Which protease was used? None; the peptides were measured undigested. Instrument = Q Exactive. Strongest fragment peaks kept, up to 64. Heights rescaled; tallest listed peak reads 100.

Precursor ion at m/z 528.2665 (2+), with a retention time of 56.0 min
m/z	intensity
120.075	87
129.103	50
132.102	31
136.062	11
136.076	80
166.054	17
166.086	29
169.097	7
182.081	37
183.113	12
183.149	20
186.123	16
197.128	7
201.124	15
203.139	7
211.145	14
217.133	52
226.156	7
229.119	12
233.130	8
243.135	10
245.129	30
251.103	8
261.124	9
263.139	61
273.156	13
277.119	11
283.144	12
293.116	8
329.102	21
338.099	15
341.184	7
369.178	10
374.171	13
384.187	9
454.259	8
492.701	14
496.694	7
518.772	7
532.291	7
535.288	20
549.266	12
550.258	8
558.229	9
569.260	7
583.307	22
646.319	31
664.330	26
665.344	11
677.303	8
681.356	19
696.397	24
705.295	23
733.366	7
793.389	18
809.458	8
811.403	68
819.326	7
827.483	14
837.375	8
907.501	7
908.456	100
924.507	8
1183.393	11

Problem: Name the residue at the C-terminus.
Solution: It is phenylalanine (F).

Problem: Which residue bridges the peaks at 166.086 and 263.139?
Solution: The residue matching the gap of 97.053 is proline (P), residue mass 97.053.

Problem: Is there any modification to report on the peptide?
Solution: Negative.

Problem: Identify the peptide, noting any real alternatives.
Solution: FPFESGKPF
Conf.: 99%

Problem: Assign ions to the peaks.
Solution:
| m/z | ion |
|---|---|
| 166.086 | y1 |
| 217.133 | a2 |
| 245.129 | b2 |
| 263.139 | y2 |
| 273.156 | SGK internal |
| 374.171 | PFE internal |
| 535.288 | y5 |
| 646.319 | y6-H2O |
| 664.330 | y6 |
| 793.389 | b7 |
| 811.403 | y7 |
| 908.456 | y8 |

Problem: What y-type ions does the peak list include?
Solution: y1, y2, y5, y6, y7 and y8.

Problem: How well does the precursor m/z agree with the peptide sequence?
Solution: The m/z calculates to 528.2635, so the error is +5.7 ppm.